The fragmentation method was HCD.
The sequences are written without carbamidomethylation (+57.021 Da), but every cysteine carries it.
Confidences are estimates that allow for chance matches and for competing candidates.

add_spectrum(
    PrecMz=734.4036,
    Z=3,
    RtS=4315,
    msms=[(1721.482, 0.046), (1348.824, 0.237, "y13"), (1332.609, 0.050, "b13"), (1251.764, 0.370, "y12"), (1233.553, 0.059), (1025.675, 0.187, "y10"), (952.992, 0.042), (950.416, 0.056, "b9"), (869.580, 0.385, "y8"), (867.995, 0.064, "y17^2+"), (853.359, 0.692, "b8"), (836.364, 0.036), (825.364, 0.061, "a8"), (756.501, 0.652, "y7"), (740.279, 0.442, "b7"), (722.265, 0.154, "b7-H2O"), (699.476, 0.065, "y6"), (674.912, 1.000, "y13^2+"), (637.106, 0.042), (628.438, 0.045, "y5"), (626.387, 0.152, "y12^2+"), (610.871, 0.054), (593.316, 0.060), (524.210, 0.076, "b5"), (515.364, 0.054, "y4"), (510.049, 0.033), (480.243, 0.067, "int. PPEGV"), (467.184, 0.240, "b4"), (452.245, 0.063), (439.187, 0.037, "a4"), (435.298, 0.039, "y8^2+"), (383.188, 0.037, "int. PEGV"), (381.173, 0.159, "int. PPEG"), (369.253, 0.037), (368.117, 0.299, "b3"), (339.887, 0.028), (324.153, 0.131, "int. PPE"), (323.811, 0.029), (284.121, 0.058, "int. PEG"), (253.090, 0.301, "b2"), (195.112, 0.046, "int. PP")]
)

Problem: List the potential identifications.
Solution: DHDVGSELPPEGVLGALLRVK - 99%

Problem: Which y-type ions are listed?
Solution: y4, y5, y6, y7, y8, y10, y12, y13 and y17.

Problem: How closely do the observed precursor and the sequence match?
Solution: Calculation gives m/z 734.4023, hence an error of +1.7 ppm.